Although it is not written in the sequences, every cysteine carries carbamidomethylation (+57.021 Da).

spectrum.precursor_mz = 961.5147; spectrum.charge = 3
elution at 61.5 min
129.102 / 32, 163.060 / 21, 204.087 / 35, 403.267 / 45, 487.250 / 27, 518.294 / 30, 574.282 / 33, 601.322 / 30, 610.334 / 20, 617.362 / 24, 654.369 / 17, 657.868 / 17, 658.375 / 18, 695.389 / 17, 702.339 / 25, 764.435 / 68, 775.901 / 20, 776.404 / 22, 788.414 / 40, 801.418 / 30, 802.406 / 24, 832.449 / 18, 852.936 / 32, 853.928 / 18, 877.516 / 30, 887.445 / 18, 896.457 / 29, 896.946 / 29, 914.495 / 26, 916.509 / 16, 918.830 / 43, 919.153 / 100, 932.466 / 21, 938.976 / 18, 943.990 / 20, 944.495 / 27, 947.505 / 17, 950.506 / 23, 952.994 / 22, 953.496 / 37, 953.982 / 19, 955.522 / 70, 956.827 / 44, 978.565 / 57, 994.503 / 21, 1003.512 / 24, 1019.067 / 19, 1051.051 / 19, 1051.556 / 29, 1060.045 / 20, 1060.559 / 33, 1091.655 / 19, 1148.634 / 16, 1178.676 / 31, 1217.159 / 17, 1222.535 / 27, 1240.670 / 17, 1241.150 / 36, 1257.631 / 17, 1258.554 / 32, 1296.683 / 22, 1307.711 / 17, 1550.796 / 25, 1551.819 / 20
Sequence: KYGTHFLLSATLGGEESLTIFVDKQK
Confidence: 99%
Other possibilities: none found
PTMs: none | Calculated mass: 2881.5226 Da | Bonds covered: 14 of 25 | Source protein: BMP/retinoic acid-inducible neural-specific protein 2 (BRINP2, Q9C0B6) | Protein positions: 141-166 | Order taken from the database: K1-T4, F6-T11, G14-E15, K24-K26
Annotated peaks:
955.522,precursor-H2O+++
764.435,y6
978.565,y8
403.267,y3
788.414,b15++
953.496,y18-NH3++
852.936,b16++
129.102,y1-H2O
1178.676,y10
877.516,y7
518.294,y4
601.322,b11-H2O++
896.457,b17++
1051.556,b20-NH3++
944.495,b18-NH3++
1550.796,y14
617.362,y5
1003.512,b19++
952.994,b18++
776.404,y14++ M+1
994.503,b19-H2O++
610.334,b11++
1060.045,b20++
943.990,b18-H2O++
775.901,y14++
1051.051,b20-H2O++
1091.655,y9
658.375,b12-H2O++ M+1
832.449,y15++
887.445,b17-H2O++
657.868,b12-H2O++
1307.711,y11
654.369,y11++
1217.159,y22++
695.389,b13++
1148.634,y21++

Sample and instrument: Species: Homo sapiens. The protein sample was treated with trypsin for digestion. Acquired with HCD fragmentation.